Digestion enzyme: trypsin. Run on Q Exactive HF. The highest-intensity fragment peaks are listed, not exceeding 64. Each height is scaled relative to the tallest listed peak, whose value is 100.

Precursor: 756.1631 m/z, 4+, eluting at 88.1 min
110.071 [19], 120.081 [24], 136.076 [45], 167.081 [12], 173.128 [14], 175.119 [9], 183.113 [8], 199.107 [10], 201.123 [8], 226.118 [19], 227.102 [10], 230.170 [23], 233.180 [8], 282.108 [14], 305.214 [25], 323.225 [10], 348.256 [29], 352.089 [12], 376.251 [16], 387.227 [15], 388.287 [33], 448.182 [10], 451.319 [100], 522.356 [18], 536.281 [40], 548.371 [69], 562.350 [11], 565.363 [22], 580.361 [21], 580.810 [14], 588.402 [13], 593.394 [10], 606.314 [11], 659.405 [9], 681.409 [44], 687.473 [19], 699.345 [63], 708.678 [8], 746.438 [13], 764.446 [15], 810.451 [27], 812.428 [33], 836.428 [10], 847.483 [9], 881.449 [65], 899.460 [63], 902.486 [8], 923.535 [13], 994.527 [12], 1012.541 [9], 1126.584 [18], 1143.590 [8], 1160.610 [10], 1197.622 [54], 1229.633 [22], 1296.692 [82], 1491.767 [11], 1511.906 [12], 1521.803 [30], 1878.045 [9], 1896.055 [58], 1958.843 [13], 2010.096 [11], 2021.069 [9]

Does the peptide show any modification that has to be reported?
Yes (a TMTpro tag on the N-terminus, carbamidomethylation on C2, a TMTpro tag on K10 and a TMTpro tag on K18).

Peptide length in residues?
A total of 18 residues.

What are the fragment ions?
451.32 y1
580.36 y2
681.41 y3
810.45 y4
923.54 y5
1896.06 y11
2010.10 y12
376.25 b1
536.28 b2
699.35 b3
812.43 b4
899.46 b5
1012.54 b6
1126.58 b7
562.35 y2-H2O
1878.05 y11-H2O
881.45 b5-H2O
994.53 b6-H2O
348.26 a1
173.13 int(LS-CO)
183.11 int(LS-H2O)
201.12 int(LS)
226.12 int(PQ)
902.49 int(PQK[+304.2071]DE)
136.08 imm(Y)
305.21 cleaved tag

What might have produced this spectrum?
[+304.2071]-AC[+57.0215]YLSINPQK[+304.2071]DEALETEK[+304.2071]
Confidence: 99%

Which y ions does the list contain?
y1, y2, y3, y4, y5, y11 and y12.

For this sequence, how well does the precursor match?
With a calculated m/z of 756.1650, the error comes to -2.6 ppm.

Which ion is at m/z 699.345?
It is b3 at m/z 699.345: the first 3 residues (ACY), charge 1+.